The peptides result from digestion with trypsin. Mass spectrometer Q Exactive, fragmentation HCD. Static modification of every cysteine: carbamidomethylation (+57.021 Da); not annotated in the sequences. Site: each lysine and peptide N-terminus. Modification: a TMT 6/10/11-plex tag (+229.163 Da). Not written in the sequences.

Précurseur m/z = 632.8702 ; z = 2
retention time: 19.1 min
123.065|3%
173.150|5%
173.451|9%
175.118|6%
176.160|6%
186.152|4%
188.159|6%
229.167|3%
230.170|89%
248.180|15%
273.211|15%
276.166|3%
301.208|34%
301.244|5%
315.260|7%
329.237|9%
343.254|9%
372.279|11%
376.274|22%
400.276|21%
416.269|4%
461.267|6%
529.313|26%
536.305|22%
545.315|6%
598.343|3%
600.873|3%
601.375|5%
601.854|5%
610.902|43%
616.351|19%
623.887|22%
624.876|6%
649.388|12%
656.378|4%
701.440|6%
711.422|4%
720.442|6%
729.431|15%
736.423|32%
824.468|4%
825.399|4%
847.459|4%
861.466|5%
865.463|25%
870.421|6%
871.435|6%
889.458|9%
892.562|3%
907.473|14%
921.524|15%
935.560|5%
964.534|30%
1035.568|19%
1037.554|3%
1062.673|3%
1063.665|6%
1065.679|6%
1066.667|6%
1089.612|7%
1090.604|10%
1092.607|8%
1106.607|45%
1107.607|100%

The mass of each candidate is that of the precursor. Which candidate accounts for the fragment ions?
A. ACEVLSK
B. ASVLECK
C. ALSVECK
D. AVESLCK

It's D: AVESLCK. Match counts for b and y ions: 4 for A, 6 for B, 6 for C and 12 for D.

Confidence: 0.99
Identified fragments:
* 230.170 = whole tag
* 273.211 = a1
* 301.208 = b1
* 372.279 = a2
* 376.274 = y1
* 400.276 = b2
* 529.313 = b3
* 536.305 = y2
* 598.343 = b4-H2O
* 616.351 = b4
* 649.388 = y3
* 701.440 = a5
* 711.422 = b5-H2O
* 729.431 = b5
* 736.423 = y4
* 847.459 = y5-H2O
* 861.466 = a6
* 865.463 = y5
* 889.458 = b6
* 964.534 = y6